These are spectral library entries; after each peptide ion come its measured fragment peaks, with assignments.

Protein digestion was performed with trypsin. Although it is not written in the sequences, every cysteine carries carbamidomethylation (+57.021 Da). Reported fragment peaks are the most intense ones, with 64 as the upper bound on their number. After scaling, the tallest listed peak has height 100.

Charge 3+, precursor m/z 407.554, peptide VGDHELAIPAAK
218.143 : 3 (y2)
240.130 : 7 (PAA internal)
249.166 : 2
258.139 : 3
267.103 : 5
289.184 : 16 (y3)
292.092 : 2
304.154 : 2
310.110 : 23 (GDH internal)
339.159 : 3
363.171 : 3
368.223 : 3 (y4-H2O)
380.188 : 4 (HEL internal)
381.182 : 19 (a4)
381.244 : 2
382.125 : 2
386.234 : 100 (y4)
386.253 : 3
396.244 : 3
397.212 : 2
409.176 : 16 (b4)
411.153 : 6
416.289 : 2
420.156 : 2
435.194 : 3
439.150 : 35 (GDHE internal)
451.223 : 4 (HELA internal)
480.213 : 4
492.211 : 3
493.198 : 2
495.212 : 2 (DHEL internal)
499.320 : 5 (y5)
510.188 : 5
510.225 : 11 (a5)
520.210 : 5 (b5-H2O)
524.242 : 8
536.234 : 3
538.219 : 48 (b5)
552.235 : 25
561.301 : 4 (y11^2)
561.793 : 4
570.355 : 10 (y6)
581.260 : 3
588.368 : 3
589.344 : 2
595.270 : 3
605.261 : 3
606.276 : 3
609.255 : 9
623.272 : 66
623.313 : 11 (a6)
633.302 : 3 (b6-H2O)
651.304 : 36 (b6)
676.327 : 6
683.438 : 11 (y7)
694.344 : 18 (a7)
708.366 : 6
718.350 : 3
720.323 : 3
722.341 : 64 (b7)
736.358 : 20
812.491 : 8 (y8)
904.452 : 3
949.532 : 8 (y9)
Estimated probability: 99%

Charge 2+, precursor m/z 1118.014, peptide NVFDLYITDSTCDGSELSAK
214.117 : 3 (b2)
218.147 : 4 (y2)
272.065 : 1
274.098 : 2
299.160 : 1
304.129 : 1
305.177 : 7 (y3)
316.163 : 2
361.191 : 2 (b3)
376.192 : 2
392.174 : 1
418.259 : 9 (y4)
442.234 : 3
455.217 : 1
476.209 : 19 (b4)
490.223 : 3
490.258 : 2
539.247 : 1 (FDLY internal)
547.305 : 3 (y5)
554.252 : 1
562.293 : 1
572.263 : 3 (b5-NH3)
572.290 : 2
589.292 : 23 (b5)
600.260 : 1
618.341 : 1
623.277 : 1
648.289 : 1
691.347 : 6
691.368 : 2 (y7)
707.343 : 2
724.365 : 6 (a6)
733.258 : 1
735.333 : 3 (b6-NH3)
752.357 : 35 (b6)
755.365 : 3
761.415 : 1
786.231 : 1
806.386 : 4 (y8)
832.307 : 1
848.408 : 4 (b7-NH3)
865.443 : 23 (b7)
866.417 : 1
900.451 : 1
944.427 : 1
949.471 : 4 (b8-NH3)
966.419 : 6 (y9)
966.495 : 6 (b8)
968.490 : 4
980.963 : 1
1011.469 : 2 (y18^2)
1011.953 : 3
1018.440 : 2
1060.986 : 3 (y19^2)
1068.453 : 2
1110.999 : 2
1119.978 : 2
1120.046 : 4
1155.478 : 1
1269.522 : 4 (y12)
1370.583 : 4 (y13)
2198.974 : 4
2217.006 : 8
2235.011 : 100 (precursor)
Estimated probability: 90%